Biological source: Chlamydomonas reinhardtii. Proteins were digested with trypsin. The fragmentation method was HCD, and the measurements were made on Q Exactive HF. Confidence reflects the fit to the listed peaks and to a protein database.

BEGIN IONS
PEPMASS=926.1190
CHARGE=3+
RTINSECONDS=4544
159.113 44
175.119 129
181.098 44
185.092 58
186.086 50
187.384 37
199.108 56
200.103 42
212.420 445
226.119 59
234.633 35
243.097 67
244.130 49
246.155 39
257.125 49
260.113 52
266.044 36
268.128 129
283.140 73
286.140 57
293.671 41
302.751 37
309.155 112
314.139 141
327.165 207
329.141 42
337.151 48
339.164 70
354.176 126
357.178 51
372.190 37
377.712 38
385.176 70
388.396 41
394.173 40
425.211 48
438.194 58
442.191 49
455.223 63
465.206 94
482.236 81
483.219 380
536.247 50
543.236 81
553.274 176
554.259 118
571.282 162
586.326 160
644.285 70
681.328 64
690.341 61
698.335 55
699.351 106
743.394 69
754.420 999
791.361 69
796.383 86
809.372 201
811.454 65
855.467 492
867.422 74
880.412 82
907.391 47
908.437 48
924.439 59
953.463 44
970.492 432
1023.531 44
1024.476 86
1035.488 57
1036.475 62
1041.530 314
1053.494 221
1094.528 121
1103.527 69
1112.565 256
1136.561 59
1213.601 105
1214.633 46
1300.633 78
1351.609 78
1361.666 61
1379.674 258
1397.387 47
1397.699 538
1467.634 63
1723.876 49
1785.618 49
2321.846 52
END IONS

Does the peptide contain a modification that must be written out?
Negative.

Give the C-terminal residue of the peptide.
Arginine (R).

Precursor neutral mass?
A neutral mass of 2775.335 Da follows from (m/z − 1.00728) × 3.

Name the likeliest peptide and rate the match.
SVGGAQAPGAGAEPTQPSTAADTPAPTAAAR - 0.99

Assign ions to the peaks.
y1 175.12 | y2 246.16 | y6 586.33 | y6(2+) 293.67 | y8 754.42 | y8(2+) 377.71 | y9 855.47 | y10 970.49 | y11 1041.53 | y12 1112.57 | y13 1213.60 | y14 1300.63 | y15 1397.70 | y15(2+) 699.35 | y18 1723.88 | y24(2+) 1103.53 | b3 244.13 | b5 372.19 | b7 571.28 | b10 796.38 | b12 924.44 | b13 1053.49 | b16 1379.67 | y10-NH3 953.46 | y11-H2O 1023.53 | y15-H2O(2+) 690.34 | y24-H2O(2+) 1094.53 | b3-H2O 226.12 | b4-H2O 283.14 | b5-H2O 354.18 | b6-H2O 482.24 | b6-NH3 483.22 | b7-H2O 553.27 | b7-NH3 554.26 | b13-H2O 1035.49 | b13-NH3 1036.48 | b16-H2O 1361.67 | a2 159.11 | internal PT-H2O 181.10 | internal PS 185.09 | internal GGA 186.09 | internal PT 199.11 | internal AQ 200.10 | internal GAQ 257.13 | internal PST-H2O 268.13 | internal PST 286.14 | internal PTQ-H2O 309.16 | internal PTQ 327.17 | internal PSTA 357.18 | internal PSTAAD 543.24

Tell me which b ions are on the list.
b3, b5, b7, b10, b12, b13 and b16.

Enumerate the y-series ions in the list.
y1, y2, y6, y8, y9, y10, y11, y12, y13, y14, y15, y18 and y24.

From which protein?
Uncharacterized protein (CHLRE_06g280050v5, A0A2K3DPK1), residues 1599 to 1629.

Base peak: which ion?
Peak at m/z 754.420, assigned y8: the last 8 residues (PAPTAAAR), charge 1+.